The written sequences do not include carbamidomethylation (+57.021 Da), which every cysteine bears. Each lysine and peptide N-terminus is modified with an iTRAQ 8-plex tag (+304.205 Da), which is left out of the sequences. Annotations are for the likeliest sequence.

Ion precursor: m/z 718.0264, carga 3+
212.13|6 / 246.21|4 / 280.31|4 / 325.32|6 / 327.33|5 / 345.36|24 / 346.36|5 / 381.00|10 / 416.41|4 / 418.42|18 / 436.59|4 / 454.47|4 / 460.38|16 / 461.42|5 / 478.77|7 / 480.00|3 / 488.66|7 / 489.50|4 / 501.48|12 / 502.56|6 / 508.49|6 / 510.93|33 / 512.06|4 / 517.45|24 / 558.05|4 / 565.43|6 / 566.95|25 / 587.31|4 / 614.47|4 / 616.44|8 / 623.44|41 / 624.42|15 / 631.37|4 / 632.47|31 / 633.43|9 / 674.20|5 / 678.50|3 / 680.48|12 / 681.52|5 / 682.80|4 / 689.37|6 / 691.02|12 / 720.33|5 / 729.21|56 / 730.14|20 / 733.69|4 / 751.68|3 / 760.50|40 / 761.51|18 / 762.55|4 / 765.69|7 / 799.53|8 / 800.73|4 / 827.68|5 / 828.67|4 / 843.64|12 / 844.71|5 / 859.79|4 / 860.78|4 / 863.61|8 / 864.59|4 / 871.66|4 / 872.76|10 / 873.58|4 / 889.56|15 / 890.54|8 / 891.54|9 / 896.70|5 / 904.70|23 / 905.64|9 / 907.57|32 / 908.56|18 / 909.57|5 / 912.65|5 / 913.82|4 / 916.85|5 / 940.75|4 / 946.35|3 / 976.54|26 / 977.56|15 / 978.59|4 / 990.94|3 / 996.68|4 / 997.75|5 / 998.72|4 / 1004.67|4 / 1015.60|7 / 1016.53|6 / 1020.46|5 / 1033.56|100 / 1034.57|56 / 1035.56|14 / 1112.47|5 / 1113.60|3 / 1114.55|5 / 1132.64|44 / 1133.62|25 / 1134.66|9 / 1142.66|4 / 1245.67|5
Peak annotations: y2+ (246.21), y3+ (345.36), y4+ (460.38), y5+ (623.44), y6+ (760.50), y6++ (381.00), y7+ (889.56), y8+ (976.54), y9+ (1033.56), y9++ (517.45), y10+ (1132.64), y10++ (566.95), y12++ (680.48), y13++ (729.21), b1+ (418.42), b5+ (907.57), b6++ (510.93), b9++ (632.47), b13++ (904.70), y3-H2O+ (327.33), y9-H2O+ (1015.60), b3-H2O+ (678.50), y4+ isotope (461.42), y5+ isotope (624.42), y6+ isotope (761.51), b5+ isotope (908.56), y8+ isotope (977.56), y9+ isotope (1034.57), y10+ isotope (1133.62)
Matches:
* IM[+31.9898]DPNIVGSEHYDVAR: fairly high, 90%
Modified residues: dioxidation on M2
Molecular formula: C85[13C]7H146N25[15N]O31S
Calculated mass: 2151.0573 Da
Precursor mass error: +0.0 ppm
Share of listed intensity explained: 64%
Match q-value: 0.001
Neutral mass: 2151.057 Da
Order not shown by the fragments: M2-D3, A15-R16

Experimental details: Organism of origin: Rattus rattus. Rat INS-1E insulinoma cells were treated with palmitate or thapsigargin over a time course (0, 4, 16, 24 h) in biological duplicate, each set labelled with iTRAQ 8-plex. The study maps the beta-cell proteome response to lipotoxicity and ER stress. The sample: material: INS-1E insulinoma cells; strain: INS-1E. Proteolysis: trypsin. Data were collected with CID fragmentation on LTQ Orbitrap Velos. The fragment scans are low resolution (about ±0.5 m/z).